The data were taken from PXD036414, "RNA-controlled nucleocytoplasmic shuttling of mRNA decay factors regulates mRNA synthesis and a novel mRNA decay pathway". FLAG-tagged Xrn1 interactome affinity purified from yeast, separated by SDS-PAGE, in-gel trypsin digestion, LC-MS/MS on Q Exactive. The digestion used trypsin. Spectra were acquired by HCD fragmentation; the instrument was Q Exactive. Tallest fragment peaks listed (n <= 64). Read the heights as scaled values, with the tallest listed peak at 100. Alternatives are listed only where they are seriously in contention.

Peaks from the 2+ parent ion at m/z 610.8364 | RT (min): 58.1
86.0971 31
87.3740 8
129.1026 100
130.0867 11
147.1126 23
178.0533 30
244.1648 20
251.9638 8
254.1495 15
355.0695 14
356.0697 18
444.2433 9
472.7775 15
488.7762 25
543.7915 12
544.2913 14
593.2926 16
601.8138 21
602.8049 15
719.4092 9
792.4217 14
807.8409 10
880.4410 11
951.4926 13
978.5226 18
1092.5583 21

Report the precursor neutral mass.
1219.658 Da = 2 × (m/z − 1.00728).

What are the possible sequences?
KNVSASYINPK (99%)

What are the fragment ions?
147.1126 [y1], 244.1648 [y2], 792.4217 [y7], 978.5226 [y9], 1092.5583 [y10], 129.1026 [y1-H2O], 130.0867 [y1-NH3], 86.0971 [imm(L/I)]

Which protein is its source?
Ubiquitin carboxyl-terminal hydrolase 10 (UBP10, P53874), residues 428 to 438.

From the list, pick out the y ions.
y1, y2, y7, y9 and y10.

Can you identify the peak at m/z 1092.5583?
The signal at m/z 1092.5583 is annotated y10: the last 10 residues (NVSASYINPK), charge 1+.

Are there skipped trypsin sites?
1 left uncut: after K1.